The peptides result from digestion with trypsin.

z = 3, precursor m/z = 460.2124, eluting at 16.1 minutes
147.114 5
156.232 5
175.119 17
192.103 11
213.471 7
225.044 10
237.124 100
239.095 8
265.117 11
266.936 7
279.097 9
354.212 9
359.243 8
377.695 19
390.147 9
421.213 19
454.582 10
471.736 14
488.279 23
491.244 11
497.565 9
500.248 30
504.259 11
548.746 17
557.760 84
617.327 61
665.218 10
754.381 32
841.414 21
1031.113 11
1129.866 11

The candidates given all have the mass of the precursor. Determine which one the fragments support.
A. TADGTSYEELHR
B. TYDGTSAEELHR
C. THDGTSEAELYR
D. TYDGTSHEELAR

It is D, TYDGTSHEELAR. Matched b and y fragment ions: 1 for A, 9 for B, 1 for C and 12 for D.

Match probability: 99%
Assignments:
  175.119 y1
  237.124 a2
  265.117 b2
  279.097 internal-YD
  359.243 y3
  377.695 y6^2
  421.213 y7^2
  471.736 y8^2
  488.279 y4
  491.244 y9-H2O^2
  500.248 y9^2
  548.746 y10-H2O^2
  557.760 y10^2
  617.327 y5
  754.381 y6
  841.414 y7